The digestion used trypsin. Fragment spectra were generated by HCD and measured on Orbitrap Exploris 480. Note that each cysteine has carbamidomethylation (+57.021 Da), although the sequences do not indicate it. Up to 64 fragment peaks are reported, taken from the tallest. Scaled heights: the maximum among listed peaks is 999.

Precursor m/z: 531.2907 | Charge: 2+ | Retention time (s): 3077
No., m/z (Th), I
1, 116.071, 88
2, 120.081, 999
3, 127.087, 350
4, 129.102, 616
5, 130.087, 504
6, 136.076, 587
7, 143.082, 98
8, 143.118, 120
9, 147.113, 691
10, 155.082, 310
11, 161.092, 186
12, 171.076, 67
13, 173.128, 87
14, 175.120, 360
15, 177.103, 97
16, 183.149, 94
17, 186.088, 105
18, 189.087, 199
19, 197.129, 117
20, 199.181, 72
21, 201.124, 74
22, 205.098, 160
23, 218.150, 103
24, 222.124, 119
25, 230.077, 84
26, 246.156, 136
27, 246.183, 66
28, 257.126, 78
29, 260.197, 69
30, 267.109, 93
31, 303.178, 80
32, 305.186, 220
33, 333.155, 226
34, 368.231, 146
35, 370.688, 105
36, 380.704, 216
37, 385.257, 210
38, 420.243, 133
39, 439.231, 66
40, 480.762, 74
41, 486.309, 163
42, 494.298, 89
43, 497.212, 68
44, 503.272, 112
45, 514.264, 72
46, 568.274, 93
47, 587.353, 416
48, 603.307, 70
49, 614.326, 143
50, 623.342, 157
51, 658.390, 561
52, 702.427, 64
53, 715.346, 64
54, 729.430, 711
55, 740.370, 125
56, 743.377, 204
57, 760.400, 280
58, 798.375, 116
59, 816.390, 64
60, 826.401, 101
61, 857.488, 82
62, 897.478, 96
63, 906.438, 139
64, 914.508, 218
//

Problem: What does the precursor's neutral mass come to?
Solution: That works out to 1060.567 Da: (m/z − 1.00728) × 2.

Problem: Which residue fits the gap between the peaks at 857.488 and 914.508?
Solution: With a residue mass of 57.021, glycine (G) matches the gap of 57.020.

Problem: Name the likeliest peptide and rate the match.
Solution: FGQAATTPLR - 0.99

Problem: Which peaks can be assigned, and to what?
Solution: imm F at 120.08, y1 at 175.12, a2 at 177.10, b2 at 205.10, GQA internal at 257.13, b3 at 333.16, y3-NH3 at 368.23, y3 at 385.26, y8-H2O(2+) at 420.24, y4 at 486.31, y5 at 587.35, y6 at 658.39, y7 at 729.43, y8 at 857.49, y9-NH3 at 897.48, y9 at 914.51

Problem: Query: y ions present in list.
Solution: y1, y3, y4, y5, y6, y7, y8 and y9.

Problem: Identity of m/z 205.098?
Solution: m/z 205.098 represents b2, namely the first 2 residues (FG), charge 1+.